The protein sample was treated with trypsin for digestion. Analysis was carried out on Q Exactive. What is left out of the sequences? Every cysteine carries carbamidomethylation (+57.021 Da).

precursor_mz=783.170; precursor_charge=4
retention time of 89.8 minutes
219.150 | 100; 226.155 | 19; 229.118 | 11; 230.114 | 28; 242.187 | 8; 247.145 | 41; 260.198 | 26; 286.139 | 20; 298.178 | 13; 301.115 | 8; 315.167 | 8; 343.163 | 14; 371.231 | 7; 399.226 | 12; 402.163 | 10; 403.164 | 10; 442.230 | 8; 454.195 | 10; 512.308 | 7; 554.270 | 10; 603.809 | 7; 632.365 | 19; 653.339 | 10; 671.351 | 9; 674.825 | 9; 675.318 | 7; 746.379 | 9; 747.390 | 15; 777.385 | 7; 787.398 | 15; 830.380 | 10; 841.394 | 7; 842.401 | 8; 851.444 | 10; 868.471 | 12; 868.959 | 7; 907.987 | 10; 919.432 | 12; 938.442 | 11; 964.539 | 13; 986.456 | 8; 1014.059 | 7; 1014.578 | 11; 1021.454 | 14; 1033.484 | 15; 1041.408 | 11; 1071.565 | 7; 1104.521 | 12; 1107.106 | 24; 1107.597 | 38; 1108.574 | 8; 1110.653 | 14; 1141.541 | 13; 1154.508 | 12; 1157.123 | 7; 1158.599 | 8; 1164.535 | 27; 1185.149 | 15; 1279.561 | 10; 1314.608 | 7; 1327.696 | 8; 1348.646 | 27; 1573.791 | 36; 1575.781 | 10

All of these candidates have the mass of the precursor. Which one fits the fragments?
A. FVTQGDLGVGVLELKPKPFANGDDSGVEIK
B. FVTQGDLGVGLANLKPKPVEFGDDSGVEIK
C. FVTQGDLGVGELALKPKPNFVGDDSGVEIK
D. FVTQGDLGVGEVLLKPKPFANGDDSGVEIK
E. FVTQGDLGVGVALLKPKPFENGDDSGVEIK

D, sequence FVTQGDLGVGEVLLKPKPFANGDDSGVEIK. b and y ions matched: 16 for A, 9 for B, 9 for C, 18 for D and 9 for E.

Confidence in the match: very high, 99%
Labelled peaks: 219.150 a2, 247.145 b2, 1573.791 y15, 230.114 int. TQ, 1348.646 y13, 260.198 y2, 1107.106 y21++, 286.139 int. GDL, 632.365 y6, 226.155 int. KP, 1033.484 y10, 1185.149 y23++, 787.398 y15++, 747.390 y7, 343.163 int. GDLG, 964.539 y18++, 1104.521 y11, 919.432 y9, 399.226 int. GEVL, 229.118 int. DL, 907.987 y17++, 402.163 int. TQGD, 851.444 y16++, 674.825 y13++, 1327.696 y26++, 242.187 y2-H2O, 301.115 int. QGD, 371.231 y3-H2O, 1014.059 y19++